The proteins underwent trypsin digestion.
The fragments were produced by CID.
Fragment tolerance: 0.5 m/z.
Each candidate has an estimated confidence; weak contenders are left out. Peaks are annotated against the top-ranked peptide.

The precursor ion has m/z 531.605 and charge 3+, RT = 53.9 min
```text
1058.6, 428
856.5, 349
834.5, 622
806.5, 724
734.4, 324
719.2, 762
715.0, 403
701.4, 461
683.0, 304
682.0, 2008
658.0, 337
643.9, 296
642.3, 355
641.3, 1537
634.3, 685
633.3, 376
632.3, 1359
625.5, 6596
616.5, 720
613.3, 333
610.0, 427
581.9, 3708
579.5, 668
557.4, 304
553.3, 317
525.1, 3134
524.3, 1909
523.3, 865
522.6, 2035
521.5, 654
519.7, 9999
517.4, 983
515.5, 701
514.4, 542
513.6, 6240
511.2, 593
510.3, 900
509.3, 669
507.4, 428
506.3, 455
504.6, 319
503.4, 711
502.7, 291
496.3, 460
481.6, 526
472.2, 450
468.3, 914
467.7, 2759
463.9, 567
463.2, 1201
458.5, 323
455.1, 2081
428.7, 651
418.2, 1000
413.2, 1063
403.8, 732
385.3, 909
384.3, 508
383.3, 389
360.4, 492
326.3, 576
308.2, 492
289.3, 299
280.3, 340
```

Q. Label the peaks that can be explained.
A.
y3: 289.3
y7++: 360.4
b7-H2O++: 385.3
y8++: 403.8
b4-H2O: 413.2
y4: 418.2
y13+++: 455.1
y9++: 467.7
y5: 517.4
y10++: 524.3
y11++: 581.9
y12++: 625.5
y6: 632.3
y6 isotope: 633.3
b6-H2O: 641.3
b6-H2O isotope: 642.3
y13++: 682.0
y7: 719.2
y8: 806.5

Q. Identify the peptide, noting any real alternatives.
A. ETLSDIKSSDVEAAK
Estimated probability: 0.99

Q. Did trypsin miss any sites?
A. After K7; 1 in total.

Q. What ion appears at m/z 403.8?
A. The m/z 403.8 peak is y8++, meaning the last 8 residues (SSDVEAAK), charge 2+.